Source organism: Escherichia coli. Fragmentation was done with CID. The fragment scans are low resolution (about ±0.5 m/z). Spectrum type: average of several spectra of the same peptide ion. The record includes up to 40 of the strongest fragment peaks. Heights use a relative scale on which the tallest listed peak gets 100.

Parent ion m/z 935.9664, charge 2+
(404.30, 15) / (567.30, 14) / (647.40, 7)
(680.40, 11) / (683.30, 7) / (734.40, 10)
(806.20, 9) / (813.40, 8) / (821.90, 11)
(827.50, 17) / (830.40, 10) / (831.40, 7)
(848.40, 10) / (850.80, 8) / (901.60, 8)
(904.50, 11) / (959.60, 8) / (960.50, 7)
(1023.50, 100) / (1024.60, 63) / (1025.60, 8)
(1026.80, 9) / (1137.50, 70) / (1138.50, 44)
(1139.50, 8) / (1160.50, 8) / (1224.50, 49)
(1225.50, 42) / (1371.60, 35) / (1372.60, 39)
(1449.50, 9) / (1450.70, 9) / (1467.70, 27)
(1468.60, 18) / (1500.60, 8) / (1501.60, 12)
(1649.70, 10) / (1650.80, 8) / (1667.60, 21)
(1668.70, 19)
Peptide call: EVAAEFSNPVM(+15.99)LYSIGK - 99%
PTMs: oxidation on M11
Identified fragments:
404.30,y4
567.30,y5
680.40,y6
827.50,y7
1023.50,y9
1137.50,y10
1224.50,y11
1371.60,y12
1500.60,y13
821.90,y15 2+
647.40,b6
734.40,b7
848.40,b8
1467.70,b13
1667.60,b15
830.40,b8-H2O
1449.50,b13-H2O
1649.70,b15-H2O
1024.60,y9 isotope
1138.50,y10 isotope
1225.50,y11 isotope
1468.60,b13 isotope
1668.70,b15 isotope